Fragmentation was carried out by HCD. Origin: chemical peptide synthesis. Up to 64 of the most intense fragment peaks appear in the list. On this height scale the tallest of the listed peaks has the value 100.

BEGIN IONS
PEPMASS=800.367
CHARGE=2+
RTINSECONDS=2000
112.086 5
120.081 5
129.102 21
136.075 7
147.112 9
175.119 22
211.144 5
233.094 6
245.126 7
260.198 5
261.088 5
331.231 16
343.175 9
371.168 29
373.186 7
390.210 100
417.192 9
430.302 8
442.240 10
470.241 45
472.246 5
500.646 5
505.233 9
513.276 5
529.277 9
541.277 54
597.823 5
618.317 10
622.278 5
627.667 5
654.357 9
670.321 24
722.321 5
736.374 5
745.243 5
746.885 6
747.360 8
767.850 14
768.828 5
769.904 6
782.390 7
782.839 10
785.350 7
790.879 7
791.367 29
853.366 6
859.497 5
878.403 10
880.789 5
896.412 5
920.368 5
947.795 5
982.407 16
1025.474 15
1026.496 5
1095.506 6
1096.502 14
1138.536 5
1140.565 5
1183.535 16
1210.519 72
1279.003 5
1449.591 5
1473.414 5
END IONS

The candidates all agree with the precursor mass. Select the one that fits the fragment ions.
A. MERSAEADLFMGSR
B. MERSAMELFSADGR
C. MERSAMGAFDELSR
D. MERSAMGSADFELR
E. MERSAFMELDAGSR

Answer: E, MERSAFMELDAGSR.

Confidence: confident, 99%
What each peak is: 112.09 = imm R-NH3 | 120.08 = imm F | 175.12 = y1+ | 233.09 = a2+ | 245.13 = y2-NH3+ | 261.09 = b2+ | 373.19 = y4-NH3+ | 390.21 = y4+ | 417.19 = b3+ | 505.23 = y5+ | 618.32 = y6+ | 670.32 = y12++ | 722.32 = b6+ | 747.36 = y7+ | 791.37 = precursor-H2O++ | 853.37 = b7+ | 878.40 = y8+ | 982.41 = b8+ | 1025.47 = y9+ | 1095.51 = b9+ | 1096.50 = y10+ | 1183.54 = y11+ | 1210.52 = b10+